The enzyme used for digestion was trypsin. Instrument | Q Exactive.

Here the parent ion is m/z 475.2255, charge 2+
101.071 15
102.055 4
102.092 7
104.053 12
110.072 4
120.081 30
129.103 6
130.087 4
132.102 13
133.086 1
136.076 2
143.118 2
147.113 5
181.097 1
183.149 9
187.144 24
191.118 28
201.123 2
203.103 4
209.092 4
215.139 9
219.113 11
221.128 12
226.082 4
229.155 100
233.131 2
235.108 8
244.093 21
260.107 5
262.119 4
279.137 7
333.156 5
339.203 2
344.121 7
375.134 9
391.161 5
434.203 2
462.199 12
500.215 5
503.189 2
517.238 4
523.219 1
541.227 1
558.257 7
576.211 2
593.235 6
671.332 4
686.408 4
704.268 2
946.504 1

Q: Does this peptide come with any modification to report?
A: Negative.

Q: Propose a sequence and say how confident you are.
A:
1) AFNEMQPI [99%]

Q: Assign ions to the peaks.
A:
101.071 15 immonium Q
102.055 4 immonium E
102.092 7 unassigned
104.053 12 immonium M
110.072 4 unassigned
120.081 30 immonium F
129.103 6 unassigned
130.087 4 unassigned
132.102 13 y1
133.086 1 unassigned
136.076 2 unassigned
143.118 2 unassigned
147.113 5 unassigned
181.097 1 unassigned
183.149 9 unassigned
187.144 24 unassigned
191.118 28 a2
201.123 2 unassigned
203.103 4 unassigned
209.092 4 unassigned
215.139 9 unassigned
219.113 11 b2
221.128 12 unassigned
226.082 4 internal-NE-18
229.155 100 y2
233.131 2 unassigned
235.108 8 unassigned
244.093 21 internal-NE
260.107 5 internal-MQ
262.119 4 internal-FN
279.137 7 unassigned
333.156 5 b3
339.203 2 y3-18
344.121 7 unassigned
375.134 9 internal-NEM
391.161 5 internal-FNE
434.203 2 a4
462.199 12 b4
500.215 5 unassigned
503.189 2 internal-NEMQ
517.238 4 unassigned
523.219 1 unassigned
541.227 1 unassigned
558.257 7 unassigned
576.211 2 b5-17
593.235 6 b5
671.332 4 unassigned
686.408 4 unassigned
704.268 2 b6-17
946.504 1 unassigned

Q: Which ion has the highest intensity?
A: The annotation at m/z 229.155 is y2, which stands for the last 2 residues (PI), charge 1+.

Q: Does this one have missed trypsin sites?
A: Missed sites: 0.

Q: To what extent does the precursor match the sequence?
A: Since the calculated m/z is 475.2260, the error works out to -1.1 ppm.

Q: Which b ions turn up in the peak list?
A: b2, b3, b4 and b5.